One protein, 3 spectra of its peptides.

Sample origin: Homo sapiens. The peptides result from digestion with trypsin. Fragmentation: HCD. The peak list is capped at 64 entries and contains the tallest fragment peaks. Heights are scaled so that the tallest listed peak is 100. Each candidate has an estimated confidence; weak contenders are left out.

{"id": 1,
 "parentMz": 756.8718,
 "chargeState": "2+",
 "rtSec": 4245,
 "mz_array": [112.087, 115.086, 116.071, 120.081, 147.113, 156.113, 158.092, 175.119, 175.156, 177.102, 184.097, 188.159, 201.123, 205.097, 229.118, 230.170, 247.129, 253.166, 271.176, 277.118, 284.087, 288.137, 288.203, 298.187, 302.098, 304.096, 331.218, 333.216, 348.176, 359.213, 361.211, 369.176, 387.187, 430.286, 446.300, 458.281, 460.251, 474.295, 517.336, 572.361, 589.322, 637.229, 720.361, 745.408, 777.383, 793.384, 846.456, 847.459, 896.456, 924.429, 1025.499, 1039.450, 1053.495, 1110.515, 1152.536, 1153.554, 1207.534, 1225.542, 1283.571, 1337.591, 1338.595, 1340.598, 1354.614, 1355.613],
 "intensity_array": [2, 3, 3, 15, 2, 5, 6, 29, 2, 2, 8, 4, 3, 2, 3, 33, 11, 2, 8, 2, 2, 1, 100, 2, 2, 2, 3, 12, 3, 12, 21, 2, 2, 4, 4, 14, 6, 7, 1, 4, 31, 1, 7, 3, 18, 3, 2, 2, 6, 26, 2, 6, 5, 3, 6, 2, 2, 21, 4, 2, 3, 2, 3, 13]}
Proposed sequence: [TMT6plex]-MIDMGFEGDIR, probability 99%
Matched peaks: y(2) = 288.20, intact tag = 230.17, b(3) = 589.32, y(1) = 175.12, y(8) = 924.43, b(1) = 361.21, b(9) = 1225.54, b(5) = 777.38, immonium F = 120.08, a(1) = 333.22, y(2)-17 = 271.18, b(2) = 474.30, b(4) = 720.36, y(4) = 460.25, y(10) = 1152.54, y(1)-17 = 158.09, y(9) = 1039.45, b(7) = 1053.50, a(2) = 446.30, y(7) = 793.38, b(8) = 1110.52, internal ID-28 = 201.12, internal ID = 229.12, immonium R-17 = 112.09, a(7) = 1025.50, internal GF-28 = 177.10, internal FE = 277.12, internal DMG = 304.10, internal EGD = 302.10, internal EGD-18 = 284.09, internal GF = 205.10, b(9)-18 = 1207.53

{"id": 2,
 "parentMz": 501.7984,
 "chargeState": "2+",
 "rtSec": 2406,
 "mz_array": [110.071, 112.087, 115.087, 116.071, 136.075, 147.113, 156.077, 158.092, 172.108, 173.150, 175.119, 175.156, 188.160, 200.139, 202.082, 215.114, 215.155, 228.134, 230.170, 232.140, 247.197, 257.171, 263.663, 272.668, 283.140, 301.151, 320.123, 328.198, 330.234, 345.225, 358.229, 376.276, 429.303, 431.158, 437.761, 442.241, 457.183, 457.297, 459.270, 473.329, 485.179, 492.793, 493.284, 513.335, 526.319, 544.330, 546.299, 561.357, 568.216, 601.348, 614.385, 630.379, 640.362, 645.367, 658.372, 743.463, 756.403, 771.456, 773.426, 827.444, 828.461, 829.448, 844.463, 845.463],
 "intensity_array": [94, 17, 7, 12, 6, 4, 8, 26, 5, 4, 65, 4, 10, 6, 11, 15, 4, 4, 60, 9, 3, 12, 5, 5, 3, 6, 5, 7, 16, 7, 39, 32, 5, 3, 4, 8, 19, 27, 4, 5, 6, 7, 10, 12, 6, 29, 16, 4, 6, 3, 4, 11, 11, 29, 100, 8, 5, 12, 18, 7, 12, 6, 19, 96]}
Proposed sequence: [TMT6plex]-QVSNIGR, probability 99%
Matched peaks: b(4) = 658.37, y(1) = 175.12, intact tag = 230.17, b(1) = 358.23, b(3) = 544.33, y(6) = 645.37, b(2) = 457.30, y(1)-17 = 158.09, immonium R-17 = 112.09, y(5) = 546.30, a(1) = 330.23, y(2)-17 = 215.11, b(5) = 771.46, internal SN = 202.08, b(4)-18 = 640.36, a(4) = 630.38, precursor-17^2 = 493.28, y(2) = 232.14, y(4)-17 = 442.24, a(5) = 743.46, y(3)-17 = 328.20, y(3) = 345.23, precursor-18^2 = 492.79, internal NI-28 = 200.14, b(3)-18 = 526.32, internal VSN = 301.15, a(2) = 429.30, y(4) = 459.27, internal NI = 228.13, internal VSN-18 = 283.14

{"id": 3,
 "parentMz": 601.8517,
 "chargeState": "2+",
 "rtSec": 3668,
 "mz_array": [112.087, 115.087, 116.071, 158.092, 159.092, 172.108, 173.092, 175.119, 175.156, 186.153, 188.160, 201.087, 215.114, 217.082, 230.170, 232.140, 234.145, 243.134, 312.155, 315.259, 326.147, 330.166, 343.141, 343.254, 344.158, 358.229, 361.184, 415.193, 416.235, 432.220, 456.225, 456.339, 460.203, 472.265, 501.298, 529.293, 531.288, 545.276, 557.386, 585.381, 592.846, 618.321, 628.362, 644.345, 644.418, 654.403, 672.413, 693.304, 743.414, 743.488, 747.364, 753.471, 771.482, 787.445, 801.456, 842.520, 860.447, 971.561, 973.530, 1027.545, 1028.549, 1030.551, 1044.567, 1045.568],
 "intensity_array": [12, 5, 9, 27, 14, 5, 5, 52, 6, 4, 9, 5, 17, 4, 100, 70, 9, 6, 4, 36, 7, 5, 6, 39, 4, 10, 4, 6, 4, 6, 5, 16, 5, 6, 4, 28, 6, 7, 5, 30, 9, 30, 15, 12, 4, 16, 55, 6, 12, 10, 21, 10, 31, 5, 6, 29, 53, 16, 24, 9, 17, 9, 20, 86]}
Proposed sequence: [TMT6plex]-ILESVAEGR, probability 99%
Matched peaks: intact tag = 230.17, y(2) = 232.14, b(4) = 672.41, y(8) = 860.45, y(1) = 175.12, b(1) = 343.25, a(1) = 315.26, b(5) = 771.48, y(6) = 618.32, b(3) = 585.38, b(6) = 842.52, y(1)-17 = 158.09, y(7) = 747.36, y(2)-17 = 215.11, b(2) = 456.34, b(4)-18 = 654.40, b(7) = 971.56, immonium R-17 = 112.09, a(5) = 743.49, b(5)-18 = 753.47, precursor-18^2 = 592.85, y(4) = 432.22, y(5) = 531.29, internal LE = 243.13, y(4)-17 = 415.19, internal AE = 201.09, internal LES = 330.17, internal AE-28 = 173.09, a(3) = 557.39, y(3) = 361.18, internal ES = 217.08, y(3)-17 = 344.16, a(4) = 644.42, internal LES-18 = 312.16

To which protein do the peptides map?
Probable ATP-dependent RNA helicase DDX41 (DDX41, Q9UJV9).

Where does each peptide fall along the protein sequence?
ILESVAEGR (116-124), MIDMGFEGDIR (349-359), QVSNIGR (605-611).

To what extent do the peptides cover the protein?
Of the 622 residues in the protein, the peptides cover 27, or 4%.